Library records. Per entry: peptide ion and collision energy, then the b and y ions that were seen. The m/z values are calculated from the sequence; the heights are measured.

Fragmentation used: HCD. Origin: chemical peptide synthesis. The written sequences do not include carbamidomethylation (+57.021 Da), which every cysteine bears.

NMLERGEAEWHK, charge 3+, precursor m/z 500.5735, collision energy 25
147.113 ... 2.09 <y1>, 235.629 ... 0.42 <y3++>, 246.091 ... 9.69 <b2>,
284.172 ... 1.40 <y2>, 322.663 ... 0.18 <b5++>, 335.669 ... 2.31 <y5++>,
359.175 ... 3.06 <b3>, 400.190 ... 0.12 <y6++>, 415.695 ... 0.45 <b7++>,
428.701 ... 0.24 <y7++>, 451.213 ... 0.12 <b8++>, 470.251 ... 2.50 <y3>,
488.217 ... 0.13 <b4>, 506.752 ... 3.89 <y8++>, 571.273 ... 26.15 <y9++>,
599.294 ... 1.31 <y4>, 627.815 ... 100.00 <y10++>, 644.318 ... 0.11 <b5>,
670.331 ... 2.40 <y5>, 677.304 ... 0.55 <b11++>, 693.335 ... 10.86 <y11++>,
799.373 ... 0.12 <y6>, 830.383 ... 0.39 <b7>, 856.395 ... 0.52 <y7>,
901.420 ... 0.12 <b8>, 1030.462 ... 0.32 <b9>, 1216.542 ... 0.32 <b10>

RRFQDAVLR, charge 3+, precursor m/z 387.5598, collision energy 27
157.108 ... 7.30 <b2++>, 175.119 ... 41.89 <y1>, 194.139 ... 2.35 <y3++>,
229.658 ... 0.66 <y4++>, 230.643 ... 3.01 <b3++>, 288.203 ... 37.77 <y2>,
294.672 ... 4.33 <b4++>, 313.210 ... 0.76 <b2>, 352.185 ... 100.00 <b5++>,
387.271 ... 49.27 <y3>, 387.704 ... 34.06 <b6++>, 424.735 ... 1.06 <y7++>,
437.238 ... 71.24 <b7++>, 458.309 ... 80.22 <y4>, 460.278 ... 17.08 <b3>,
493.780 ... 43.14 <b8++>, 502.785 ... 30.05 <y8++>, 573.336 ... 30.15 <y5>,
701.394 ... 3.92 <y6>, 774.401 ... 0.98 <b6>, 848.462 ... 5.44 <y7>,
873.469 ... 2.40 <b7>

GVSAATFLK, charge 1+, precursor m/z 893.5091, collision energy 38
147.113 ... 89.21 <y1>, 157.097 ... 41.09 <b2>, 244.129 ... 100.00 <b3>,
260.197 ... 72.56 <y2>, 315.166 ... 27.73 <b4>, 386.203 ... 22.41 <b5>,
407.265 ... 56.59 <y3>, 487.251 ... 34.16 <b6>, 508.313 ... 68.99 <y4>

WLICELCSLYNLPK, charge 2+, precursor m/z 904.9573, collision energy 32
147.113 ... 10.54 <y1>, 244.166 ... 100.00 <y2>, 300.171 ... 89.70 <b2>,
357.250 ... 13.00 <y3>, 413.255 ... 10.63 <b3>, 471.293 ... 12.85 <y4>,
573.285 ... 4.96 <b4>, 634.356 ... 17.88 <y5>, 702.328 ... 5.82 <b5>,
747.440 ... 6.79 <y6>, 815.412 ... 2.64 <b6>, 834.472 ... 12.73 <y7>,
975.443 ... 4.19 <b7>, 994.503 ... 26.83 <y8>, 1107.587 ... 17.46 <y9>,
1236.629 ... 8.10 <y10>, 1396.660 ... 23.41 <y11>, 1509.744 ... 11.85 <y12>

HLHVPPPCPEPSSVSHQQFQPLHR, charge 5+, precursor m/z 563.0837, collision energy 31
175.119 ... 12.26 <y1>, 244.142 ... 1.91 <b4++>, 251.150 ... 5.03 <b2>,
261.661 ... 8.71 <y4++>, 292.669 ... 20.85 <b5++>, 312.178 ... 8.56 <y2>,
341.195 ... 21.34 <b6++>, 388.209 ... 6.43 <b3>, 389.722 ... 6.72 <b7++>,
425.262 ... 5.43 <y3>, 469.737 ... 30.32 <b8++>, 487.278 ... 29.30 <b4>,
518.263 ... 4.83 <b9++>, 522.315 ... 72.85 <y4>, 527.283 ... 2.93 <y8++>,
541.265 ... 3.18 <b15+++>, 549.950 ... 37.92 <y14+++>, 582.785 ... 3.32 <b10++>,
584.330 ... 2.48 <b5>, 586.951 ... 2.37 <b16+++>, 595.812 ... 6.54 <y9++>,
625.315 ... 8.75 <y16+++>, 639.329 ... 12.83 <y10++>, 650.373 ... 7.82 <y5>,
688.863 ... 5.64 <y11++>, 711.009 ... 6.34 <y18+++>, 732.379 ... 14.75 <y12++>,
743.360 ... 8.80 <y19+++>, 767.877 ... 2.93 <b14++>, 775.895 ... 23.47 <y13++>,
797.442 ... 8.53 <y6>, 824.421 ... 100.00 <y14++>, 888.942 ... 3.60 <y15++>,
925.500 ... 5.08 <y7>, 937.469 ... 10.96 <y16++>, 938.466 ... 6.23 <b8>,
1053.559 ... 4.48 <y8>

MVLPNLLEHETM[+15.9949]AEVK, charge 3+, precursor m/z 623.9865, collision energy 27
147.113 ... 6.34 <y1>, 231.116 ... 50.05 <b2>, 246.181 ... 7.49 <y2>,
344.200 ... 10.28 <b3>, 446.261 ... 1.00 <y4>, 480.726 ... 0.93 <y8++>,
601.790 ... 3.26 <y10++>, 658.332 ... 2.27 <y11++>, 694.344 ... 2.97 <y6>,
715.353 ... 5.27 <y12++>, 763.880 ... 100.00 <y13++>, 820.422 ... 67.33 <y14++>,
823.387 ... 2.86 <y7>, 869.956 ... 13.83 <y15++>, 960.445 ... 4.11 <y8>,
1089.488 ... 3.76 <y9>, 1202.572 ... 2.69 <y10>, 1315.656 ... 1.18 <y11>

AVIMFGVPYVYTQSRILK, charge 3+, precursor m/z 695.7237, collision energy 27
147.113 ... 2.52 <y1>, 171.113 ... 28.66 <b2>, 260.197 ... 2.31 <y2>,
284.197 ... 35.67 <b3>, 373.281 ... 0.50 <y3>, 415.237 ... 7.09 <b4>,
529.382 ... 0.35 <y4>, 554.330 ... 0.46 <y9++>, 562.306 ... 2.80 <b5>,
616.414 ... 0.47 <y5>, 619.327 ... 1.49 <b6>, 635.861 ... 0.90 <y10++>,
684.388 ... 62.40 <y11++>, 718.396 ... 0.41 <b7>, 733.922 ... 7.22 <y12++>,
744.473 ... 0.97 <y6>, 762.433 ... 55.66 <y13++>, 835.967 ... 100.00 <y14++>,
845.520 ... 3.37 <y7>, 901.487 ... 67.68 <y15++>, 913.487 ... 0.41 <b16++>,
958.029 ... 32.54 <y16++>, 1008.584 ... 6.70 <y8>, 1107.652 ... 1.84 <y9>,
1270.715 ... 1.09 <y10>, 1367.768 ... 15.64 <y11>

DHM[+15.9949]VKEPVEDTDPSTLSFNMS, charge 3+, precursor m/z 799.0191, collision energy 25
106.050 ... 14.18 <y1>, 237.090 ... 58.74 <y2>, 253.093 ... 20.92 <b2>,
351.133 ... 26.10 <y3>, 476.731 ... 16.87 <b8++>, 499.197 ... 15.91 <b4>,
598.766 ... 15.83 <b10++>, 627.292 ... 55.66 <b5>, 649.290 ... 10.06 <b11++>,
698.318 ... 31.27 <y6>, 706.804 ... 100.00 <b12++>, 755.330 ... 17.63 <b13++>,
849.370 ... 33.64 <b15++>, 905.912 ... 63.87 <b16++>, 949.428 ... 62.06 <b17++>,
1022.962 ... 17.26 <b18++>, 1079.984 ... 78.32 <b19++>